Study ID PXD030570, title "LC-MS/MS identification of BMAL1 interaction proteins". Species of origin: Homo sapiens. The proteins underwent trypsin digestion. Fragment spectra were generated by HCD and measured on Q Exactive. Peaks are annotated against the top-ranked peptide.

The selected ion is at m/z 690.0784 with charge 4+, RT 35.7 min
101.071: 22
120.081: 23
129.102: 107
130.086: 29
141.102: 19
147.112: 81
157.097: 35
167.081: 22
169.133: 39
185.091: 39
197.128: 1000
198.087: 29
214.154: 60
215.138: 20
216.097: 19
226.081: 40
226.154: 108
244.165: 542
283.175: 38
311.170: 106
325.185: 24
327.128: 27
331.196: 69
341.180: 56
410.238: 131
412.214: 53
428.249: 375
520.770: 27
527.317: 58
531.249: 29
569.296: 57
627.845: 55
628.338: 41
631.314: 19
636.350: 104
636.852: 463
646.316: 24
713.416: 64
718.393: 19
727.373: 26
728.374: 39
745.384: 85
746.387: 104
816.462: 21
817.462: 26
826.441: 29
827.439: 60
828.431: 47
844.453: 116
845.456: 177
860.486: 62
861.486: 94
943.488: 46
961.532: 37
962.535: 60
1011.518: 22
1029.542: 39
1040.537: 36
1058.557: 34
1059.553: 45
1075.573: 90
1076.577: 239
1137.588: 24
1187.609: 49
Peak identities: 147.11 -> y1; 943.49 -> y10; 1040.54 -> y11; 520.77 -> y11^2; 1137.59 -> y12; 569.30 -> y12^2; 827.44 -> y17^2; 129.10 -> y1-H2O; 130.09 -> y1-NH3; 828.43 -> y9-H2O
Call: GSSPSSC[Carbamidomethyl]GSSPLNITSTPPPDASSPGGKK, probability 60%
Measured neutral mass: 2756.284 Da